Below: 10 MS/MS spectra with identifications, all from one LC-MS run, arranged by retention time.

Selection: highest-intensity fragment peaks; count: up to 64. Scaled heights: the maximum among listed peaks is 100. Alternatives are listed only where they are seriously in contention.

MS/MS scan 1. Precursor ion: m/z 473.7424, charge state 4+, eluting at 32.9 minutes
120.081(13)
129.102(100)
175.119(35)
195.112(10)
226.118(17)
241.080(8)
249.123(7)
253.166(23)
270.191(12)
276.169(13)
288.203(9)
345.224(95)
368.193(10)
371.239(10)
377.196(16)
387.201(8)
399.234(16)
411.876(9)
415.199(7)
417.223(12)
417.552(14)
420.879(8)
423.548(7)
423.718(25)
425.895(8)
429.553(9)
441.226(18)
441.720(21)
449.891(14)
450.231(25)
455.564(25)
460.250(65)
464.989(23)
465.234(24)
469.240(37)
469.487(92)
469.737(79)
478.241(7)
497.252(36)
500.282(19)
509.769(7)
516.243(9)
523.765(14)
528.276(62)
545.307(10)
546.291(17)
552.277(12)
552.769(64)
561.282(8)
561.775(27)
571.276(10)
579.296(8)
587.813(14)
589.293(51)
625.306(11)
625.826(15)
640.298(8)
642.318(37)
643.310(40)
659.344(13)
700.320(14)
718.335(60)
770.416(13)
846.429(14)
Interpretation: LREENKQ[+0.9840]FKEEDGLR
Confidence in the match: good
Molecular formula: C80H130N24O29
Precursor mass error: -1.6 ppm
Neutral mass: 1890.940 Da
Fragment ions: 175.119 = y(1), 288.203 = y(2), 345.224 = y(3), 460.250 = y(4), 589.293 = y(5), 718.335 = y(6), 846.429 = y(7), 423.718 = y(7)²⁺, 497.252 = y(8)²⁺, 561.775 = y(9)²⁺, 625.826 = y(10)²⁺, 417.552 = y(10)³⁺, 455.564 = y(11)³⁺, 270.191 = b(2), 399.234 = b(3), 528.276 = b(4), 642.318 = b(5), 770.416 = b(6), 450.231 = b(7)²⁺, 523.765 = b(8)²⁺, 587.813 = b(9)²⁺, 478.241 = b(11)³⁺, 700.320 = y(6)-H2O, 552.769 = y(9)-H2O²⁺, 253.166 = b(2)-NH3, 377.196 = b(6)-NH3²⁺, 441.226 = b(7)-H2O²⁺, 441.720 = b(7)-NH3²⁺, 579.296 = b(9)-NH3²⁺, 371.239 = a(3), 500.282 = a(4), 469.240 = parent-H2O⁴⁺, 469.487 = parent-NH3⁴⁺, 276.169 = int. FK, 120.081 = imm. F, 469.737 = parent-NH3⁴⁺ 13C

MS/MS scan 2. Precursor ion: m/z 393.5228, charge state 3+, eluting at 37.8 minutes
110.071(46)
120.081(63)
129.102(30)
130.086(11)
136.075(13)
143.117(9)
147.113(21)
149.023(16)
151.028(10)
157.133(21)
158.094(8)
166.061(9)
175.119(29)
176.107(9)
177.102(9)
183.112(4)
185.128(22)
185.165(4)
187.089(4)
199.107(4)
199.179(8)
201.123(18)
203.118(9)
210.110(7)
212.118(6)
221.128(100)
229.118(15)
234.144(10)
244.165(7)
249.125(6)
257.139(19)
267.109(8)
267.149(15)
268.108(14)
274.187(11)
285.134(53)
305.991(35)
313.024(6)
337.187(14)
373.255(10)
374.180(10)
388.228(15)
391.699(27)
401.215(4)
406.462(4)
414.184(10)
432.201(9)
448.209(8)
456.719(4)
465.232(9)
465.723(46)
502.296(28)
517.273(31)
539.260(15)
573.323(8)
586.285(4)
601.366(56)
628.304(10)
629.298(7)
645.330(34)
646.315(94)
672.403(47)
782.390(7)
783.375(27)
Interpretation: TFFHQ[+0.9840]ENVR
Confidence in the match: firm
Molecular formula: C53H75N15O16
Precursor mass error: -4.3 ppm
Neutral mass: 1177.547 Da
Fragment ions: 175.119 = y(1), 274.187 = y(2), 388.228 = y(3), 517.273 = y(4), 646.315 = y(5), 783.375 = y(6), 465.723 = y(7)²⁺, 539.260 = y(8)²⁺, 249.125 = b(2), 158.094 = y(1)-NH3, 628.304 = y(5)-H2O, 456.719 = y(7)-H2O²⁺, 221.128 = a(2), 257.139 = int. FH-CO, 267.109 = int. HQ[+0.9840], 285.134 = int. FH, 432.201 = int. FFH, 110.071 = imm. H, 120.081 = imm. F

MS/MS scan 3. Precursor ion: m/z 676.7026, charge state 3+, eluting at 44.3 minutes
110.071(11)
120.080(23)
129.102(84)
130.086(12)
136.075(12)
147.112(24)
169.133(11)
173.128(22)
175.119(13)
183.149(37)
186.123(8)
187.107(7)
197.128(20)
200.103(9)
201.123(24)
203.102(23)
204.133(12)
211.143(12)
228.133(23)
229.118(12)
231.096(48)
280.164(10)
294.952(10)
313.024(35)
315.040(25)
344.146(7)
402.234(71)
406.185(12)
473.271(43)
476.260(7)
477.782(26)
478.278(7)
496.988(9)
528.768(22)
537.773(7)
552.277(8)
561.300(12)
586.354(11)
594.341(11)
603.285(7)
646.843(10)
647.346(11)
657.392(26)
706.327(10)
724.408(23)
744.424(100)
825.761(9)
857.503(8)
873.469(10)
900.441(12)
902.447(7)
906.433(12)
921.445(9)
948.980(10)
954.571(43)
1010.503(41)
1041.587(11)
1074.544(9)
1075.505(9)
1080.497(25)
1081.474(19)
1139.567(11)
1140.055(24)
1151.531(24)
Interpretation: [+42.0106]-MRKTVQSNSPISALAPTGK
Confidence in the match: firm
Molecular formula: C86H150N26O28S
Precursor mass error: +1.3 ppm
Neutral mass: 2027.086 Da
Fragment ions: 147.112 = y(1), 204.133 = y(2), 402.234 = y(4), 473.271 = y(5), 586.354 = y(6), 657.392 = y(7), 744.424 = y(8), 857.503 = y(9), 954.571 = y(10), 477.782 = y(10)²⁺, 1041.587 = y(11), 873.469 = b(7), 1074.544 = b(9), 537.773 = b(9)²⁺, 129.102 = y(1)-H2O, 130.086 = y(1)-NH3, 186.123 = y(2)-H2O, 187.107 = y(2)-NH3, 228.133 = y(5)-H2O²⁺, 528.768 = b(9)-H2O²⁺

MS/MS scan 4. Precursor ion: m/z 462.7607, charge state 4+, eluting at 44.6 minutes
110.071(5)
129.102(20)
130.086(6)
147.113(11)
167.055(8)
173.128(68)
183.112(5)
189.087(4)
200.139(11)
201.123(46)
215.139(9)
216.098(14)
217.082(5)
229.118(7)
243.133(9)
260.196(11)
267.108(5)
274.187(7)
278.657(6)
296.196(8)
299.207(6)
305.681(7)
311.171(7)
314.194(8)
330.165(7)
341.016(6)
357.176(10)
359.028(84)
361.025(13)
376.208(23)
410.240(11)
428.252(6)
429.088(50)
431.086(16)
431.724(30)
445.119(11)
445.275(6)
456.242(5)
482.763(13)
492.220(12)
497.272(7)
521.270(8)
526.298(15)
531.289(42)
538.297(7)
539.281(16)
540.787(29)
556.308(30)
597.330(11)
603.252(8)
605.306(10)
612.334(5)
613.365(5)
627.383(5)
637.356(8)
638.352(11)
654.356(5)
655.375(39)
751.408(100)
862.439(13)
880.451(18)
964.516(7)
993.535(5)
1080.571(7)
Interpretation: AKVEQVLSLEPQHELK
Confidence in the match: firm
Molecular formula: C82H138N22O26
Precursor mass error: -0.8 ppm
Neutral mass: 1847.014 Da
Fragment ions: 147.113 = y(1), 260.196 = y(2), 526.298 = y(4), 654.356 = y(5), 751.408 = y(6), 376.208 = y(6)²⁺, 880.451 = y(7), 993.535 = y(8), 497.272 = y(8)²⁺, 1080.571 = y(9), 540.787 = y(9)²⁺, 597.330 = y(10)²⁺, 200.139 = b(2), 299.207 = b(3), 428.252 = b(4), 556.308 = b(5), 278.657 = b(5)²⁺, 655.375 = b(6), 129.102 = y(1)-H2O, 130.086 = y(1)-NH3, 862.439 = y(7)-H2O, 431.724 = y(7)-H2O²⁺, 183.112 = b(2)-NH3, 410.240 = b(4)-H2O, 538.297 = b(5)-H2O, 539.281 = b(5)-NH3, 638.352 = b(6)-NH3, 627.383 = a(6), 173.128 = int. LS-CO, 201.123 = int. LS, 215.139 = int. LE-CO, 229.118 = int. VE, 243.133 = int. LE, 267.108 = int. HE, 330.165 = int. SLE, 357.176 = int. VEQ, 456.242 = int. VEQV, 492.220 = int. EPQH, 605.306 = int. PQHEL, 110.071 = imm. H

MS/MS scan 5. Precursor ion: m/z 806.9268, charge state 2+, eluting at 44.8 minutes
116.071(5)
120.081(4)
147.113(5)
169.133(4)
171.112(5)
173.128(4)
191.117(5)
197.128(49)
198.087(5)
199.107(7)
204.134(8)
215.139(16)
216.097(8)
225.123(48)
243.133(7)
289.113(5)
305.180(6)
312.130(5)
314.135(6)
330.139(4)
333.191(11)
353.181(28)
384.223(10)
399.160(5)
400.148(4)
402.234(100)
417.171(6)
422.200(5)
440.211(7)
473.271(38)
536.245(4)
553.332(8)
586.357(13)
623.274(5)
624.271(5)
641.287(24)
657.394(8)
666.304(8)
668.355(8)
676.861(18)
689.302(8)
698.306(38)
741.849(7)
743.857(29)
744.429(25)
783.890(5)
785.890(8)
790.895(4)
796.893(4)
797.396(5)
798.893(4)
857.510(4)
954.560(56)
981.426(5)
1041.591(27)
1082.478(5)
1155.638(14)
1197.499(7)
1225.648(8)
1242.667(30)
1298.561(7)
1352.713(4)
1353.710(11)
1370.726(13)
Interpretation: [+42.0106]-TVQSNSPISALAPTGK
Confidence in the match: firm
Molecular formula: C69H117N19O25
Precursor mass error: -4.8 ppm
Neutral mass: 1611.839 Da
Fragment ions: 147.113 = y(1), 204.134 = y(2), 305.180 = y(3), 402.234 = y(4), 473.271 = y(5), 586.357 = y(6), 657.394 = y(7), 744.429 = y(8), 857.510 = y(9), 954.560 = y(10), 1041.591 = y(11), 1155.638 = y(12), 1242.667 = y(13), 1370.726 = y(14), 243.133 = b(2), 384.223 = y(4)-H2O, 1225.648 = y(13)-NH3, 1352.713 = y(14)-H2O, 1353.710 = y(14)-NH3, 676.861 = y(14)-H2O²⁺, 225.123 = b(2)-H2O, 353.181 = b(3)-H2O, 440.211 = b(4)-H2O, 641.287 = b(6)-H2O, 116.071 = a(1), 215.139 = a(2), 171.112 = int. PT-CO, 198.087 = int. QS-H2O, 199.107 = int. PT, 216.097 = int. QS, 289.113 = int. SNS, 312.130 = int. QSN-H2O, 330.139 = int. QSN, 417.171 = int. QSNS, 553.332 = int. PISALA

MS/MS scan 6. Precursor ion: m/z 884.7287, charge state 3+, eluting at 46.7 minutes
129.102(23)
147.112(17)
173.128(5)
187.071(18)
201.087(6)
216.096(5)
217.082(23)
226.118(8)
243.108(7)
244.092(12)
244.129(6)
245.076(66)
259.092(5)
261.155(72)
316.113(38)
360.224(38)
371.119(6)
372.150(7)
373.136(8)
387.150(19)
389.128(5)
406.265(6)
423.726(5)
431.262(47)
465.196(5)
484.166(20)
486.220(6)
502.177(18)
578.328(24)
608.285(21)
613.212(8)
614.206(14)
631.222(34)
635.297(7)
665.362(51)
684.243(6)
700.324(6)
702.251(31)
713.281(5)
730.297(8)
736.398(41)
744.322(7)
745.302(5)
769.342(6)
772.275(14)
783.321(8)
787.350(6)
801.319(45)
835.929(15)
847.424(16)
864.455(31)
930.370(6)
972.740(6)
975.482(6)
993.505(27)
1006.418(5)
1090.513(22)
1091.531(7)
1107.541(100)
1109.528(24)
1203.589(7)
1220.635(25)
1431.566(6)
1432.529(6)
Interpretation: DEAGEEAVDDGTNQINEQASFAVNK picked at isotope +1
Confidence in the match: good
Molecular formula: C108H167N31O47
Neutral mass: 2651.164 Da (M+1 peak)
Fragment ions: 147.112 = y(1), 261.155 = y(2), 360.224 = y(3), 431.262 = y(4), 578.328 = y(5), 665.362 = y(6), 736.398 = y(7), 864.455 = y(8), 993.505 = y(9), 1107.541 = y(10), 1220.635 = y(11), 245.076 = b(2), 316.113 = b(3), 373.136 = b(4), 502.177 = b(5), 631.222 = b(6), 702.251 = b(7), 801.319 = b(8), 129.102 = y(1)-H2O, 244.129 = y(2)-NH3, 847.424 = y(8)-NH3, 423.726 = y(8)-H2O²⁺, 1090.513 = y(10)-NH3, 1203.589 = y(11)-NH3, 484.166 = b(5)-H2O, 613.212 = b(6)-H2O, 684.243 = b(7)-H2O, 783.321 = b(8)-H2O, 217.082 = a(2), 187.071 = int. GE, 201.087 = int. EA, 216.096 = int. TN, 243.108 = int. NQ, 244.092 = int. NE, 259.092 = int. EE, 372.150 = int. NEQ, 387.150 = int. EAGE, 389.128 = int. DDGT

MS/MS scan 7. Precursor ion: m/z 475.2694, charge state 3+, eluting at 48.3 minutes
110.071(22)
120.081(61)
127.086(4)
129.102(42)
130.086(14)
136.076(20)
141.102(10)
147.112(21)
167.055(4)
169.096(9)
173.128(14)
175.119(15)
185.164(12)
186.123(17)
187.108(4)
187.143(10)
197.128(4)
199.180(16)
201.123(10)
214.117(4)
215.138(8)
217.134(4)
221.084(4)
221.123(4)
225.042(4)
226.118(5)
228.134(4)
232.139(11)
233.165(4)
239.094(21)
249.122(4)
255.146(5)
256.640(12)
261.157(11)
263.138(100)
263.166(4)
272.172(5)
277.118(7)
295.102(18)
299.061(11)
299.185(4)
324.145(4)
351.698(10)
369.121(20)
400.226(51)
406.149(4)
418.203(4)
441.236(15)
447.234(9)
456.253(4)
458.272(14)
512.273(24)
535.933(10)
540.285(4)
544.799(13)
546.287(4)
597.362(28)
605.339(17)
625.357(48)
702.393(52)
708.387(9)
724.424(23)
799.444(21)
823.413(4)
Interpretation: RFHALPPFSVPR
Confidence in the match: firm
Molecular formula: C68H102N20O14
Precursor mass error: -1.5 ppm
Neutral mass: 1422.786 Da
Fragment ions: 175.119 = y(1), 272.172 = y(2), 186.123 = y(3)²⁺, 458.272 = y(4), 605.339 = y(5), 702.393 = y(6), 351.698 = y(6)²⁺, 799.444 = y(7), 400.226 = y(7)²⁺, 441.236 = b(3), 221.123 = b(3)²⁺, 512.273 = b(4), 256.640 = b(4)²⁺, 625.357 = b(5), 255.146 = y(2)-NH3, 597.362 = a(5), 169.096 = int. SV-H2O, 187.108 = int. SV, 197.128 = int. VP, 110.071 = imm. H, 120.081 = imm. F

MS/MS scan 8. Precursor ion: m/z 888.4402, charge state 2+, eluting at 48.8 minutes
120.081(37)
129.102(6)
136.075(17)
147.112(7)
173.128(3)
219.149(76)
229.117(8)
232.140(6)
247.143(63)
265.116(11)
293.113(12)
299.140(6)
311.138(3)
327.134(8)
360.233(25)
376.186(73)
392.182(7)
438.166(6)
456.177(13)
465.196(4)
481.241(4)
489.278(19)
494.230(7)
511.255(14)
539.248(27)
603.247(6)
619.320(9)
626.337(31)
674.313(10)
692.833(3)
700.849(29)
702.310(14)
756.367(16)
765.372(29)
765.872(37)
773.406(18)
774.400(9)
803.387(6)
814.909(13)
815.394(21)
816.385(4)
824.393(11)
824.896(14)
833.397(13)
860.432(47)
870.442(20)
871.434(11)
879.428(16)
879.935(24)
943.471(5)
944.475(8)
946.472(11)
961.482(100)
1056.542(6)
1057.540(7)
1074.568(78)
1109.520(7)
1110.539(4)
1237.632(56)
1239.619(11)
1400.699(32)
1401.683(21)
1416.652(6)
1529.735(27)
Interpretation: FVEYYLTSFHEGRK
Confidence in the match: firm
Molecular formula: C84H118N20O23
Precursor mass error: -1.1 ppm
Neutral mass: 1774.866 Da
Fragment ions: 147.112 = y(1), 360.233 = y(3), 489.278 = y(4), 626.337 = y(5), 773.406 = y(6), 860.432 = y(7), 961.482 = y(8), 481.241 = y(8)²⁺, 1074.568 = y(9), 1237.632 = y(10), 619.320 = y(10)²⁺, 1400.699 = y(11), 700.849 = y(11)²⁺, 1529.735 = y(12), 765.372 = y(12)²⁺, 814.909 = y(13)²⁺, 247.143 = b(2), 376.186 = b(3), 539.248 = b(4), 702.310 = b(5), 815.394 = b(6), 1416.652 = b(11), 129.102 = y(1)-H2O, 756.367 = y(6)-NH3, 943.471 = y(8)-H2O, 1056.542 = y(9)-H2O, 1057.540 = y(9)-NH3, 219.149 = a(2), 511.255 = a(4), 674.313 = a(5), 879.428 = parent-H2O²⁺, 879.935 = parent-NH3²⁺, 229.117 = int. VE, 265.116 = int. EY-CO, 293.113 = int. EY, 299.140 = int. YY-CO, 327.134 = int. YY, 392.182 = int. VEY, 438.166 = int. EYY-H2O, 456.177 = int. EYY, 120.081 = imm. F, 136.075 = imm. Y, 765.872 = y(12)²⁺ 13C

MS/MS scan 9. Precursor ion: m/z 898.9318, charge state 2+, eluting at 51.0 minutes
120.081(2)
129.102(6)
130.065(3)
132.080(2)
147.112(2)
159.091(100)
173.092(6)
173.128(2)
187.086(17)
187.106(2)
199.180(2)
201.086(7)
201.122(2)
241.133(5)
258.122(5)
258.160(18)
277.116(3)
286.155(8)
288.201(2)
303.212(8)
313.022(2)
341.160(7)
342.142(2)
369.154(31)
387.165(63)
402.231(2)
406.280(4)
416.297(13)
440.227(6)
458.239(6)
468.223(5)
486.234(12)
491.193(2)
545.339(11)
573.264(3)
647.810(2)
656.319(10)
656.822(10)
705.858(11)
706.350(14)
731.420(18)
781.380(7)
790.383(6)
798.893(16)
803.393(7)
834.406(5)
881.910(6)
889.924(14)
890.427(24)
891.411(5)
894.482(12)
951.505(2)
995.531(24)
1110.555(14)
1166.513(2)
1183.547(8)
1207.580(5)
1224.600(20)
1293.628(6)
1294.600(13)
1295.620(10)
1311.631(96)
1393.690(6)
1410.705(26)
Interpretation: EAWVSNDTYWELRK
Confidence in the match: firm
Molecular formula: C82H117N21O25
Precursor mass error: -2.2 ppm
Neutral mass: 1795.849 Da
Fragment ions: 147.112 = y(1), 303.212 = y(2), 416.297 = y(3), 545.339 = y(4), 731.420 = y(5), 894.482 = y(6), 995.531 = y(7), 1110.555 = y(8), 1224.600 = y(9), 1311.631 = y(10), 656.319 = y(10)²⁺, 1410.705 = y(11), 705.858 = y(11)²⁺, 798.893 = y(12)²⁺, 834.406 = y(13)²⁺, 201.086 = b(2), 387.165 = b(3), 486.234 = b(4), 573.264 = b(5), 129.102 = y(1)-H2O, 1207.580 = y(9)-NH3, 1293.628 = y(10)-H2O, 1294.600 = y(10)-NH3, 647.810 = y(10)-NH3²⁺, 790.383 = y(12)-NH3²⁺, 369.154 = b(3)-H2O, 468.223 = b(4)-H2O, 173.092 = a(2), 458.239 = a(4), 889.924 = parent-H2O²⁺, 890.427 = parent-NH3²⁺, 187.106 = int. VS, 258.122 = int. AW, 258.160 = int. WV-CO, 286.155 = int. WV, 159.091 = imm. W, 656.822 = y(10)²⁺ 13C

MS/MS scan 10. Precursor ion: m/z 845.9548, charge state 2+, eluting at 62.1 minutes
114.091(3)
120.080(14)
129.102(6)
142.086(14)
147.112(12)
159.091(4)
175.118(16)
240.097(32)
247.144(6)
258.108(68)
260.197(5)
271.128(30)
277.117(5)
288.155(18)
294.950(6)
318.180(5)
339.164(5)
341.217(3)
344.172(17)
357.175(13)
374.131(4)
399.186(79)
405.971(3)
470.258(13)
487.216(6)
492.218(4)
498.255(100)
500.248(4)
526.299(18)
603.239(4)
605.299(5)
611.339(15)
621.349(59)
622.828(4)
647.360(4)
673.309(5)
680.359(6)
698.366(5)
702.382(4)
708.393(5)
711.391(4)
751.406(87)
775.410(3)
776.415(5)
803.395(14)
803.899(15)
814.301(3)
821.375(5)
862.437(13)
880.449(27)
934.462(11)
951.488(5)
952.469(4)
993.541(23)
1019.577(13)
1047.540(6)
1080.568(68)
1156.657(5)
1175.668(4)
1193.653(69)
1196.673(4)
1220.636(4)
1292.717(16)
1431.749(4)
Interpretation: [+42.0106]-VEQVLSLEPQHELK
Confidence in the match: firm
Molecular formula: C75H123N19O25
Precursor mass error: +0.8 ppm
Neutral mass: 1689.895 Da
Fragment ions: 147.112 = y(1), 260.197 = y(2), 526.299 = y(4), 751.406 = y(6), 880.449 = y(7), 993.541 = y(8), 1080.568 = y(9), 1193.653 = y(10), 1292.717 = y(11), 775.410 = y(13)²⁺, 142.086 = b(1), 271.128 = b(2), 399.186 = b(3), 498.255 = b(4), 611.339 = b(5), 698.366 = b(6), 129.102 = y(1)-H2O, 862.437 = y(7)-H2O, 702.382 = y(12)-NH3²⁺, 680.359 = b(6)-H2O, 114.091 = a(1), 470.258 = a(4), 240.097 = int. EQ-H2O, 258.108 = int. EQ, 339.164 = int. EQV-H2O, 341.217 = int. QVL, 357.175 = int. EQV, 492.218 = int. EPQH, 605.299 = int. PQHEL

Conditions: Organism: Homo sapiens. The proteins were cleaved with trypsin. Peptide fragmentation: HCD.